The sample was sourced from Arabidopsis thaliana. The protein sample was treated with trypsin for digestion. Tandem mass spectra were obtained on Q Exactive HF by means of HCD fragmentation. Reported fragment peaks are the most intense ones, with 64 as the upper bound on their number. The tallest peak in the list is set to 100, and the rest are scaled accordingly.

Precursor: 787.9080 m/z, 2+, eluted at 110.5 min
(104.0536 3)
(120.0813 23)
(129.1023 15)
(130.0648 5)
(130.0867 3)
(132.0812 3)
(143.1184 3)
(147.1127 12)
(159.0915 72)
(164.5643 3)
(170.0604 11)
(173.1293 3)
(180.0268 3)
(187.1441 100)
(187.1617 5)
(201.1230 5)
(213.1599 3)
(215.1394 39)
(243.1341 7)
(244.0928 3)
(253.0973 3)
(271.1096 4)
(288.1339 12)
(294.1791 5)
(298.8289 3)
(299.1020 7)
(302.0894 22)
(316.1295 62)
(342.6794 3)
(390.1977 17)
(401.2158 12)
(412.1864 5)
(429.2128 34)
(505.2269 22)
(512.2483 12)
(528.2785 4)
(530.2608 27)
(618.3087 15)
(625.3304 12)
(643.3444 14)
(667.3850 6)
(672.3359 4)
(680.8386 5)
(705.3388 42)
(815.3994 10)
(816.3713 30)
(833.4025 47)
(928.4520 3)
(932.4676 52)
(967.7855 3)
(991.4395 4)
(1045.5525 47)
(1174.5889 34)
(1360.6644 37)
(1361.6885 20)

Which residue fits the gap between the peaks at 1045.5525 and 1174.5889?
The spacing of 129.0364 matches glutamate (E), whose residue mass is 129.0426.

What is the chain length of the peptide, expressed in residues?
Residues: 13.

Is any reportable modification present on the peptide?
Nope.

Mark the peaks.
y1-H2O = 129.1023, y1-NH3 = 130.0867, y1 = 147.1127, imm. W = 159.0915, internal SL-CO = 173.1293, a2 = 187.1441, internal SL = 201.1230, internal LV = 213.1599, b2 = 215.1394, internal EL = 243.1341, internal NE = 244.0928, internal WE-CO = 288.1339, internal WE = 316.1295, y3 = 390.1977, b3 = 401.2158, internal IWE = 429.2128, y4 = 505.2269, b4-H2O = 512.2483, internal WELV = 528.2785, b4 = 530.2608, y5 = 618.3087, b5-H2O = 625.3304, b5 = 643.3444, y11-NH3++ = 672.3359, y11++ = 680.8386, y6 = 705.3388, y7-H2O = 815.3994, y7-NH3 = 816.3713, y7 = 833.4025, y8 = 932.4676, y9 = 1045.5525, y10 = 1174.5889, y11 = 1360.6644

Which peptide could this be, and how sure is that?
1. TIWELVQSLDNEK (secure)

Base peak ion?
The ion at m/z 187.1441 is a2, corresponding to the first 2 residues (TI), charge 1+, minus CO.

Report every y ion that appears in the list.
y1, y3, y4, y5, y6, y7, y8, y9, y10 and y11.

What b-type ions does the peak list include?
b2, b3, b4 and b5.